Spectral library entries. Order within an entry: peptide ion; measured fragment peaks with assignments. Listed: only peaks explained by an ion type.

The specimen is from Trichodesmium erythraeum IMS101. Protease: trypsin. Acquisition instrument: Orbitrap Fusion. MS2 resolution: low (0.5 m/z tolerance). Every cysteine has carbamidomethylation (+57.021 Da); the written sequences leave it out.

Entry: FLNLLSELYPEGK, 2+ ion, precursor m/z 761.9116
(129.11;5.30)(y(1)-H2O) (136.10;4.92)(immonium Y) (147.05;5.70)(y(1)) (186.13;4.46)(y(2)-H2O) (187.12;6.73)(y(2)-NH3) (204.18;19.56)(y(2)) (233.13;38.28)(a(2)) (261.12;19.56)(b(2)) (315.15;5.77)(y(3)-H2O) (333.18;5.31)(y(3))
(375.14;31.27)(b(3)) (376.15;11.38)(b(3) M+1) (412.22;8.54)(y(4)-H2O) (430.21;100.00)(y(4)) (431.28;23.18)(y(4) M+1) (460.26;7.90)(a(4)) (488.21;5.40)(b(4)) (593.27;18.03)(y(5)) (706.34;10.77)(y(6)) (707.36;6.40)(y(6) M+1)
(922.40;14.45)(y(8)) (1035.44;11.16)(y(9)) (1036.50;7.00)(y(9) M+1)
Est. probability: 99%

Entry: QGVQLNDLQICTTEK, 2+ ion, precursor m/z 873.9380
(147.15;15.30)(y(1)) (158.12;18.89)(a(2)) (186.10;19.14)(b(2)) (268.10;73.00)(b(3)-NH3) (276.11;20.93)(y(2)) (285.10;55.93)(b(3)) (396.13;81.10)(b(4)-NH3) (478.27;35.40)(y(4)) (602.31;17.02)(y(10)-H2O²⁺) (638.23;51.49)(y(5))
(639.32;18.03)(y(5) M+1) (738.35;27.62)(b(7)-NH3) (751.33;100.00)(y(6)) (752.34;16.21)(y(6) M+1) (850.46;17.58)(b(8)-H2O) (992.45;28.93)(y(8)) (1221.46;44.46)(y(10)) (1222.48;21.34)(y(10) M+1) (1334.68;16.32)(y(11)) (1445.64;15.29)(y(12)-NH3)
Est. probability: 99%

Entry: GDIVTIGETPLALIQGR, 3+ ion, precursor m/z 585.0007
(175.08;16.58)(y(1)) (215.11;15.73)(y(2)-NH3) (232.14;11.54)(y(2)) (258.13;11.32)(a(3)) (286.12;46.56)(b(3)) (360.13;34.62)(y(3)) (367.12;10.68)(b(4)-H2O) (385.17;16.42)(b(4)) (434.21;19.96)(y(8)²⁺) (456.21;12.05)(y(4)-NH3)
(468.25;16.83)(b(5)-H2O) (473.24;62.40)(y(4)) (474.27;19.81)(y(4) M+1) (581.30;36.01)(b(6)-H2O) (657.37;93.90)(y(6)) (658.36;31.25)(y(6) M+1) (770.41;45.68)(y(7)) (771.30;11.07)(y(7) M+1) (867.51;100.00)(y(8)) (868.54;56.93)(y(8) M+1)
(968.62;28.98)(y(9)) (969.58;21.42)(y(9) M+1) (1154.62;50.24)(y(11)) (1155.55;31.15)(y(11) M+1)
Est. probability: 99%

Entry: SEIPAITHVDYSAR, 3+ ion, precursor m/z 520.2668
(136.12;35.11)(immonium Y) (175.15;30.16)(y(1)) (189.13;56.90)(a(2)) (217.14;98.57)(b(2)) (424.13;55.38)(y(7)²⁺) (474.68;32.01)(y(8)²⁺ or b(9)²⁺) (496.18;65.51)(y(4)) (497.20;11.46)(y(4) M+1) (531.33;22.47)(y(9)²⁺) (566.80;35.55)(y(10)²⁺)
(611.26;73.40)(y(5) or b(6)) (615.27;85.46)(y(11)²⁺) (710.26;85.83)(y(6)) (847.34;70.04)(y(7)) (848.38;36.23)(y(7) M+1) (948.41;100.00)(y(8) or b(9)) (1061.39;20.49)(y(9)) (1132.54;18.43)(y(10)) (1133.60;15.89)(y(10) M+1)
Est. probability: 99%

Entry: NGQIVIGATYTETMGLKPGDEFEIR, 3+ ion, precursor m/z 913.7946
(136.07;8.39)(immonium Y) (172.11;6.52)(b(2)) (175.09;9.57)(y(1)) (282.14;12.01)(b(3)-H2O) (283.07;28.71)(b(3)-NH3) (288.18;12.68)(y(2)) (300.11;67.14)(b(3)) (396.20;15.21)(b(4)-NH3) (399.17;9.88)(y(3)-H2O) (413.23;31.54)(b(4))
(414.20;8.58)(b(4) M+1) (417.17;8.85)(y(3)) (494.23;6.65)(b(5)-H2O) (495.24;7.68)(b(5)-NH3) (512.25;8.12)(b(5)) (564.28;10.50)(y(4)) (693.35;22.66)(y(5)) (865.48;7.29)(y(7)) (944.42;9.41)(y(8)-H2O) (962.43;100.00)(y(8))
(963.44;68.70)(y(8) M+1) (1058.39;18.52)(y(19)²⁺) (1090.57;28.81)(y(9)) (1091.51;24.65)(y(9) M+1) (1115.00;16.15)(y(20)²⁺) (1164.03;6.37)(y(21)²⁺) (1203.59;8.26)(y(10)) (1204.55;6.49)(y(10) M+1) (1260.60;39.77)(y(11)) (1261.61;19.19)(y(11) M+1)
(1391.67;6.02)(y(12)) (1492.69;11.33)(y(13)) (1493.67;10.12)(y(13) M+1)
Est. probability: 99%